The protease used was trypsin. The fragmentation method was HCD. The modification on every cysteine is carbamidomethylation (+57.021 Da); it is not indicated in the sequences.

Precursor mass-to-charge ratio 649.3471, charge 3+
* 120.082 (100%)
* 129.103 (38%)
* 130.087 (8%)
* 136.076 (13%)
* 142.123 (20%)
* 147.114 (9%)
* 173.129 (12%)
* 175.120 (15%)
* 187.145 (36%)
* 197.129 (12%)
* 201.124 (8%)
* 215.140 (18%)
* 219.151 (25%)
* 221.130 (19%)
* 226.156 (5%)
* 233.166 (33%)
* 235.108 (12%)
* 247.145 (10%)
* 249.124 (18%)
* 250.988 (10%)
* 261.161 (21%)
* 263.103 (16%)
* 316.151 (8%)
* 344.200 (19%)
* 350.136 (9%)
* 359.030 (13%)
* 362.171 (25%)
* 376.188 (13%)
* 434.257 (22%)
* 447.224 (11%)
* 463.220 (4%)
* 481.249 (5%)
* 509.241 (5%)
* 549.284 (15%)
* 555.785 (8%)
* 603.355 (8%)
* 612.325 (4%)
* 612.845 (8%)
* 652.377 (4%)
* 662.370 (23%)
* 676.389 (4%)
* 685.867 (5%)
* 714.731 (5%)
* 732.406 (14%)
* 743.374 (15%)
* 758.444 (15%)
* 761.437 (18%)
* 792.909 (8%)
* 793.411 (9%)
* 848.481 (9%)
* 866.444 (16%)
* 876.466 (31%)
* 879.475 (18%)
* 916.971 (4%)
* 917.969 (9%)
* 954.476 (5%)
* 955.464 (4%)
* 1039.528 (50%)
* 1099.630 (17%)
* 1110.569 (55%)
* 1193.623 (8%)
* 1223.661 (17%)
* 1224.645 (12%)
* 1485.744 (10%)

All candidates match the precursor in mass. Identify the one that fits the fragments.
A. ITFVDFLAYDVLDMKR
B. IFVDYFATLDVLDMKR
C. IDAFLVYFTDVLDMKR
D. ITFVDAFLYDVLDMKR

ITFVDFLAYDVLDMKR, candidate A.

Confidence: secure
Labelled peaks: 175.120 [y1], 434.257 [y3], 549.284 [y4], 662.370 [y5], 761.437 [y6], 876.466 [y7], 1039.528 [y8], 1110.569 [y9], 555.785 [y9²⁺], 1223.661 [y10], 612.325 [y10²⁺], 685.867 [y11²⁺], 1485.744 [y12], 743.374 [y12²⁺], 792.909 [y13²⁺], 866.444 [y14²⁺], 916.971 [y15²⁺], 215.140 [b2], 197.129 [b2-H2O], 344.200 [b3-H2O], 187.145 [a2], 219.151 [int. FV-CO], 221.130 [int. TF-CO], 233.166 [int. FL-CO], 235.108 [int. AY], 247.145 [int. FV], 249.124 [int. TF], 261.161 [int. FL], 263.103 [int. DF], 350.136 [int. AYD], 362.171 [int. FVD], 376.188 [int. DFL], 447.224 [int. DFLA], 463.220 [int. TFVD], 509.241 [int. FVDF], 120.082 [immonium F], 136.076 [immonium Y], 793.411 [y13²⁺ 13C]